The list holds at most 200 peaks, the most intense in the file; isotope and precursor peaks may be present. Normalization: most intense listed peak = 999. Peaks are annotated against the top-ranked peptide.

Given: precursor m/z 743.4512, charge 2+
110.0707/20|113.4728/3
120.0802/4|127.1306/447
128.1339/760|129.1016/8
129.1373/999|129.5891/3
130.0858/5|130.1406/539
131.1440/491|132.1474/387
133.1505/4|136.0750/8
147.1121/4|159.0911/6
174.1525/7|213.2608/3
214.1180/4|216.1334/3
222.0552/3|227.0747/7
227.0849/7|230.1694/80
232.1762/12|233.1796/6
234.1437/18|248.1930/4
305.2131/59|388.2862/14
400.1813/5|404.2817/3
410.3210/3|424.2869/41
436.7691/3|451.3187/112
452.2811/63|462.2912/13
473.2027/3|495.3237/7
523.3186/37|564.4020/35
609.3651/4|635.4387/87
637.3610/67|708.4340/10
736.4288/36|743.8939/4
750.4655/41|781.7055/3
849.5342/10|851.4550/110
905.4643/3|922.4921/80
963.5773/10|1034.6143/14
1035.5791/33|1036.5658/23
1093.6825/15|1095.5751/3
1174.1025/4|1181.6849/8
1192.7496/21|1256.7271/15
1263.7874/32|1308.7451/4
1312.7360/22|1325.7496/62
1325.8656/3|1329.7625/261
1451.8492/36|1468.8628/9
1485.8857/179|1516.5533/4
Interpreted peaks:
451.3187  y(1) +K[TMTpro]
564.4020  y(2) +I
635.4387  y(3) +A
750.4655  y(4) +D
849.5342  y(5) +V
963.5773  y(6) +N
1034.6143  y(7) +A
452.2811  b(1) +[TMTpro]-F
523.3186  b(2) +A
637.3610  b(3) +N
736.4288  b(4) +V
851.4550  b(5) +D
922.4921  b(6) +A
1035.5791  b(7) +I
905.4643  b(6)-NH3
424.2869  a(1)
495.3237  a(2)
609.3651  a(3)
708.4340  a(4)
1485.8857  parent
214.1180  internal NV
400.1813  internal ANVD
120.0802  F immonium
305.2131  cleaved tag
127.1306  reporter
128.1339  reporter
129.1373  reporter
130.1406  reporter
131.1440  reporter
132.1474  reporter
133.1505  reporter
Proposed sequence: [TMTpro]-FANVDAIK[TMTpro] [almost certain]
Mods: a TMTpro tag on the N-terminus and a TMTpro tag on K8
Elemental formula: C56[13C]14H114N12[15N]4O18
Cleavages seen: 7 of 7
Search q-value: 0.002
Measured neutral mass: 1484.888 Da

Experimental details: Peptides were generated by digestion with trypsin. The spectra were recorded on Orbitrap Exploris 480. These are deconvoluted peaks, so an ion of higher charge, the precursor included, can appear at its 1+ m/z.